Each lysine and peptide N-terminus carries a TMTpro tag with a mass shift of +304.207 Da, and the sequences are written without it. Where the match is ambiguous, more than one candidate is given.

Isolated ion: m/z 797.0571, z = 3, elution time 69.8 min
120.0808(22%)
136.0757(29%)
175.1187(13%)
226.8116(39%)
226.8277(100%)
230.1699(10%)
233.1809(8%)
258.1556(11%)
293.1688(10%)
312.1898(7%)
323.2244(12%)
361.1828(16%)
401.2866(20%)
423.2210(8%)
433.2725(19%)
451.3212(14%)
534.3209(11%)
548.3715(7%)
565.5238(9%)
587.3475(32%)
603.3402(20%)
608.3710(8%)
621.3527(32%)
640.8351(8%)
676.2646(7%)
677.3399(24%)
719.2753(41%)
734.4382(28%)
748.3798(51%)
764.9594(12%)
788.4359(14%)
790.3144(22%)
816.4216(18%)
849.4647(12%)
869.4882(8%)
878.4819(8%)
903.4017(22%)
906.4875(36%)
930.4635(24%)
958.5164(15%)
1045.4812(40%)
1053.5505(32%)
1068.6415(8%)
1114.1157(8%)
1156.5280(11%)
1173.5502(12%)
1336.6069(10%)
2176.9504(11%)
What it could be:
* QTSLN(deam)GFYQDNGGDADLLR [0.99]
PTMs: deamidation on N5 | Error: -1.0 ppm | Explained intensity: 45% | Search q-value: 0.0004 | Order not shown by the fragments: G12-D14, A15-D16
Annotated peaks:
120.0808(22%) imm. F
136.0757(29%) imm. Y
175.1187(13%) y1+
226.8116(39%) n/a
226.8277(100%) n/a
230.1699(10%) n/a
233.1809(8%) n/a
258.1556(11%) n/a
293.1688(10%) n/a
312.1898(7%) n/a
323.2244(12%) n/a
361.1828(16%) n/a
401.2866(20%) y3+
423.2210(8%) n/a
433.2725(19%) b1+
451.3212(14%) n/a
534.3209(11%) b2+
548.3715(7%) n/a
565.5238(9%) n/a
587.3475(32%) y5+
603.3402(20%) b3-H2O+
608.3710(8%) n/a
621.3527(32%) b3+
640.8351(8%) n/a
676.2646(7%) n/a
677.3399(24%) n/a
719.2753(41%) n/a
734.4382(28%) b4+
748.3798(51%) n/a
764.9594(12%) n/a
788.4359(14%) n/a
790.3144(22%) n/a
816.4216(18%) y8+
849.4647(12%) b5+
869.4882(8%) n/a
878.4819(8%) n/a
903.4017(22%) n/a
906.4875(36%) b6+
930.4635(24%) y9+
958.5164(15%) n/a
1045.4812(40%) y10+
1053.5505(32%) b7+
1068.6415(8%) n/a
1114.1157(8%) n/a
1156.5280(11%) y11-NH3+
1173.5502(12%) y11+
1336.6069(10%) y12+
2176.9504(11%) n/a

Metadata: Protein cleavage by trypsin. MS instrument: Orbitrap Fusion Lumos.